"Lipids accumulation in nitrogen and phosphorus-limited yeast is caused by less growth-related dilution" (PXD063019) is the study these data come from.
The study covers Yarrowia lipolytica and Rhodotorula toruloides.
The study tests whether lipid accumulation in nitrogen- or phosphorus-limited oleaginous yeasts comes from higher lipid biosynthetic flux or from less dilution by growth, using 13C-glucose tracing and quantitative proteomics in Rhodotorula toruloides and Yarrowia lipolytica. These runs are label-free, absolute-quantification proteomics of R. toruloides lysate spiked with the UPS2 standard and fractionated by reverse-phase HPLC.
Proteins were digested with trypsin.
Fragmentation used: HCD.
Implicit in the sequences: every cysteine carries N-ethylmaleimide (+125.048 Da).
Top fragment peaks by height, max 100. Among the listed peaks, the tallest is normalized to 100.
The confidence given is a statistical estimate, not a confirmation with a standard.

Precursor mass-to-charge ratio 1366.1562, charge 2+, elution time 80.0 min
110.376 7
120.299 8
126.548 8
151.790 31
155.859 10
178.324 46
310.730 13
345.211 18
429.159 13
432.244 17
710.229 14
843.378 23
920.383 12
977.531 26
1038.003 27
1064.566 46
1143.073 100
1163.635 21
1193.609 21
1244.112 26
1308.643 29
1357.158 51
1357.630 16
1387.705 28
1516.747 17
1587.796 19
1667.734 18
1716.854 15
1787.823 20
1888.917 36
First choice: DETTPLWTAEAESHVSPLFTSSPTK
Confidence: very high
Chemical formula: C121H183N29O43 | Precursor mass error: -1.7 ppm | Bond coverage: 15 of 24 | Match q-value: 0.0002 | Precursor neutral mass: 2730.298 Da
Peak assignments:
345.21: y3
429.16: b4-H2O
432.24: y4
843.38: b7
977.53: y9
1038.00: y19 2+
1064.57: y10
1143.07: y21 2+
1163.64: y11
1193.61: y22 2+
1244.11: y23 2+
1308.64: y24 2+
1357.16: precursor-H2O 2+
1357.63: precursor-NH3 2+
1387.71: y13
1516.75: y14
1587.80: y15
1667.73: b15
1716.85: y16
1888.92: y18